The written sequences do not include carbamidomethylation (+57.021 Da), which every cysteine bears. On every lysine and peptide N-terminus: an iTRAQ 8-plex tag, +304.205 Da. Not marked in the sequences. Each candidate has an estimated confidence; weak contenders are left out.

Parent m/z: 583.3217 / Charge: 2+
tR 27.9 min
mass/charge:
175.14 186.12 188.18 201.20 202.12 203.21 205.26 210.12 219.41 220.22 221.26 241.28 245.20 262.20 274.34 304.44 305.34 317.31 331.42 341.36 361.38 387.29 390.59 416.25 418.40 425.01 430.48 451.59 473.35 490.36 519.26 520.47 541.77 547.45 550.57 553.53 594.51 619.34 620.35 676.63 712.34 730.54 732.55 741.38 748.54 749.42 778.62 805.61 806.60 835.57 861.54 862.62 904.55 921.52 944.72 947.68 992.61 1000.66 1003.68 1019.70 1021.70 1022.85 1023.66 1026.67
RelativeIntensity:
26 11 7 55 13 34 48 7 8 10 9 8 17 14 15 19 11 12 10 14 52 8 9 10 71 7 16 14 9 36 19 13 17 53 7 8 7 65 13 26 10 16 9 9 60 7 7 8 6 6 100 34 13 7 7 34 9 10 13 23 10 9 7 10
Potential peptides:
1) LEEEVSR (possible)
2) IEEEVSR (possible)
The sequence fits with Ile and with Leu.
Observed mass: 1164.629 Da
Marked peaks (first sequence):
ion	m/z
y1	175.14
y2-NH3	245.20
y2	262.20
y3	361.38
a1	390.59
b1	418.40
y4-NH3	473.35
y4	490.36
a2	519.26
b2	547.45
y5	619.34
y5 13C	620.35
b3	676.63
y6	748.54
y6 13C	749.42
b4	805.61
b5	904.55

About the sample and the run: Sample: Rattus rattus. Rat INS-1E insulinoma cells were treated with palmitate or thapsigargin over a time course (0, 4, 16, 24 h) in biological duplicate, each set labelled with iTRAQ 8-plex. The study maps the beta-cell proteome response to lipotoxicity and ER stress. Conditions of this sample: material: INS-1E insulinoma cells; strain: INS-1E. For digestion, trypsin was used. The fragmentation method was CID, and the measurements were made on LTQ Orbitrap Velos. Fragments were measured at unit resolution, so match them within 0.5 m/z.